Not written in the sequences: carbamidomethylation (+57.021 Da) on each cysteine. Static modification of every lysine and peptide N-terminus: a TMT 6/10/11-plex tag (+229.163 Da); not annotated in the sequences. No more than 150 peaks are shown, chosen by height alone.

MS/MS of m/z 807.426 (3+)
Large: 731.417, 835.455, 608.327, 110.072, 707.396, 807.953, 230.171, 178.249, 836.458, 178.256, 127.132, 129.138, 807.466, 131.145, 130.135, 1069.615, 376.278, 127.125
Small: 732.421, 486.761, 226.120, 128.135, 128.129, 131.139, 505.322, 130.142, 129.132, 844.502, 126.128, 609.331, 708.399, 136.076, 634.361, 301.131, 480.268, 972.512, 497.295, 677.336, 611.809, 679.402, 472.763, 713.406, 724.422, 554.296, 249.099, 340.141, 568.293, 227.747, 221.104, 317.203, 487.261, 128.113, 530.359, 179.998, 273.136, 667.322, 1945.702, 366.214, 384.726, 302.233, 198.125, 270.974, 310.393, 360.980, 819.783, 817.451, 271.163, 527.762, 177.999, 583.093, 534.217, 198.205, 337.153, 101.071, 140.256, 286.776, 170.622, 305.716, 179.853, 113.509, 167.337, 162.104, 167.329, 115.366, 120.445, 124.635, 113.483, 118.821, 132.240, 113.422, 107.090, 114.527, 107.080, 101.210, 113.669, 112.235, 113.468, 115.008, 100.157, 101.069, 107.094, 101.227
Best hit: SYQVQHYSEPQLPEEK
Probability correct: 99%
Modified residues: only the fixed ones; Elemental formula: C103[13C]8H168N24[15N]2O34; Theoretical neutral mass: 2419.2425 Da; Share of listed intensity explained: 71%; Source protein: NMT1/THI5 like domain protein (Dhaf_2659, B8FW73); Protein positions: 279-294; Species: Desulfitobacterium hafniense; Neutral mass: 2419.256 Da; Termini: one end was not made by the enzyme
Fragment assignments: [(376.278, "y1 +K"), (505.322, "y2 +E"), (634.361, "y3 +E"), (731.417, "y4 +P"), (366.214, "y4++"), (844.502, "y5 +L"), (1069.615, "y7 +PQ"), (317.203, "b1 +S"), (480.268, "b2 +Y"), (608.327, "b3 +Q"), (707.396, "b4 +V"), (835.455, "b5 +Q"), (972.512, "b6 +H"), (486.761, "b6++"), (568.293, "b7++ +Y"), (611.809, "b8++ +S"), (713.406, "y4-H2O"), (817.451, "b5-H2O"), (667.322, "b9-H2O++"), (679.402, "a4"), (807.466, "a5"), (198.125, "internal PQ-CO"), (226.120, "internal PQ"), (273.136, "internal HY-CO"), (301.131, "internal HY"), (101.071, "immonium Q"), (110.072, "immonium H"), (136.076, "immonium Y"), (230.171, "intact tag"), (126.128, "tag reporter"), (127.125, "tag reporter"), (127.132, "tag reporter"), (128.129, "tag reporter"), (128.135, "tag reporter"), (129.132, "tag reporter"), (129.138, "tag reporter"), (130.135, "tag reporter"), (130.142, "tag reporter"), (131.139, "tag reporter"), (131.145, "tag reporter"), (487.261, "b6++ M+1"), (609.331, "b3 M+1"), (708.399, "b4 M+1"), (732.421, "y4 M+1"), (836.458, "b5 M+1")]

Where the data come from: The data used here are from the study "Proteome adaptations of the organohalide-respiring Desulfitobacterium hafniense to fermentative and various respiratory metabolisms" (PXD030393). Origin (species): Desulfitobacterium hafniense DCB-2. Sample details: strain: DCB-2; material: cells; extract: OFF-Gel peptide fraction; fraction: 03. The protease here was trypsin. Instrument: Orbitrap Fusion Lumos (fragmentation by HCD).